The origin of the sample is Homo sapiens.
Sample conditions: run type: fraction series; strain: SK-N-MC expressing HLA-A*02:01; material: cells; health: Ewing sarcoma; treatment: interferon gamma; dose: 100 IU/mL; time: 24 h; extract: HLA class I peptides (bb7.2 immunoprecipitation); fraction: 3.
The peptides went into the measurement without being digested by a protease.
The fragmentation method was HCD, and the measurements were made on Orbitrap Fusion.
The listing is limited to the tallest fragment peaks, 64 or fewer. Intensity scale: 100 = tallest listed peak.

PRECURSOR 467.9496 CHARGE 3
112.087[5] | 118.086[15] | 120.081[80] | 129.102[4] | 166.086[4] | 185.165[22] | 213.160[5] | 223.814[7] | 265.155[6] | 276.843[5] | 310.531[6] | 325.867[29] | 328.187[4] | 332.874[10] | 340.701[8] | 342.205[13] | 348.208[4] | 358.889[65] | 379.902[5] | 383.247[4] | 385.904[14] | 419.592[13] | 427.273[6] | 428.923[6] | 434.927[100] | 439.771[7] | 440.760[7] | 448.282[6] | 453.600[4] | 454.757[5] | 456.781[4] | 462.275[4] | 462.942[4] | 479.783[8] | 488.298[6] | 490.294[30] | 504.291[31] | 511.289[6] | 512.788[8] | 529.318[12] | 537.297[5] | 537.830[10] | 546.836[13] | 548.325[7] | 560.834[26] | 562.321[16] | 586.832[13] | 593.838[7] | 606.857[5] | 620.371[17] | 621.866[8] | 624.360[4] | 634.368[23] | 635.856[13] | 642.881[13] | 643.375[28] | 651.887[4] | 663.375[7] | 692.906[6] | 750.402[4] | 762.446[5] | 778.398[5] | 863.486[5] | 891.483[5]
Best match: VIDRRVRELFV - high
PTMs: none
Monoisotopic mass: 1400.8252 Da
Error: +1.2 ppm
Matched intensity: 58%
Bonds covered: 7 of 10
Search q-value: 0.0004
Source protein: GMP synthase [glutamine-hydrolyzing] (GMPS, P49915)
Neutral mass: 1400.827 Da
What each peak is: 434.927 = y(10) 3+ | 120.081 = imm F | 358.889 = y(8) 3+ | 504.291 = b(8)-NH3 2+ | 643.375 = y(10)-NH3 2+ | 560.834 = b(9)-NH3 2+ | 634.368 = b(10)-NH3 2+ | 185.165 = a(2) | 118.086 = y(1) | 642.881 = b(10) 2+ | 586.832 = y(9)-NH3 2+ | 529.318 = y(8)-NH3 2+ | 537.830 = y(8) 2+ | 439.771 = b(7)-NH3 2+ | 448.282 = b(7) 2+ | 265.155 = y(2) | 213.160 = b(2) | 762.446 = y(6) | 112.087 = imm R-NH3 | 328.187 = b(3) | 462.275 = precursor-NH3 3+ | 651.887 = y(10) 2+